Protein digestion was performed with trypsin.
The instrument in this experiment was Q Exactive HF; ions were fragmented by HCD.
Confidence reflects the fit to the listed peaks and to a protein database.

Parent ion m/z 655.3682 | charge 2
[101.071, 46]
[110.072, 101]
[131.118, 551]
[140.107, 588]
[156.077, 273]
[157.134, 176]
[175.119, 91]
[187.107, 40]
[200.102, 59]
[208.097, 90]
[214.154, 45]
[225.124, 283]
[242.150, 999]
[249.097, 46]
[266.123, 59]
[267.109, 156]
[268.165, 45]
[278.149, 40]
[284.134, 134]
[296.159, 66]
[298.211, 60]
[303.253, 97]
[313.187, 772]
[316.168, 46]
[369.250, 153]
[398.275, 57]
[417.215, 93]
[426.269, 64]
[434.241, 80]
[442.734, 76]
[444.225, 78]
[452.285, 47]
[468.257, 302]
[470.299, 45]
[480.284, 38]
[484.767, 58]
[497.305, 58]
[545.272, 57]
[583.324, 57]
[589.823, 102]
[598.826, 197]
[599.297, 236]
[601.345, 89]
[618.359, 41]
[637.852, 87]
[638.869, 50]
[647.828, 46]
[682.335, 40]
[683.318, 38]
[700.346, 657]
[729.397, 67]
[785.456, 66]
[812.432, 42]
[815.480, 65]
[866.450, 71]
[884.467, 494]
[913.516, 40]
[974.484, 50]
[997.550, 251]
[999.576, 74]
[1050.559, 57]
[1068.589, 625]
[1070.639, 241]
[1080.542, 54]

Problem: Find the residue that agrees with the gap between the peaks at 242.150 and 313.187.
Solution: Difference 71.037, in line with alanine (A) (residue mass 71.037).

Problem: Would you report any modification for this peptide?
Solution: Yes: propionylation on K5 and propionylation on K8.

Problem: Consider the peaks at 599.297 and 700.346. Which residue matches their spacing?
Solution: Difference 101.049, in line with threonine (T) (residue mass 101.048).

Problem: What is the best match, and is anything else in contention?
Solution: LQALK(+56.03)TMK(+56.03)QH 0.90

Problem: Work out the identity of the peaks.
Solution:
156.077 → y1 +H
284.134 → y2 +Q
468.257 → y3 +K(+56.03)
599.297 → y4 +M
700.346 → y5 +T
884.467 → y6 +K(+56.03)
442.734 → y6++
997.550 → y7 +L
1068.589 → y8 +A
598.826 → y9++ +Q
242.150 → b2 +LQ
313.187 → b3 +A
426.269 → b4 +L
266.123 → y2-H2O
267.109 → y2-NH3
682.335 → y5-H2O
683.318 → y5-NH3
866.450 → y6-H2O
589.823 → y9-H2O++
225.124 → b2-NH3
296.159 → b3-NH3
214.154 → a2
398.275 → a4
200.102 → int(QA)
298.211 → int(LK(+56.03))
316.168 → int(MK(+56.03))
369.250 → int(ALK(+56.03))
417.215 → int(K(+56.03)TM)
444.225 → int(MK(+56.03)Q)
470.299 → int(ALK(+56.03)T)
497.305 → int(QALK(+56.03))
545.272 → int(TMK(+56.03)Q)
101.071 → immonium Q
110.072 → immonium H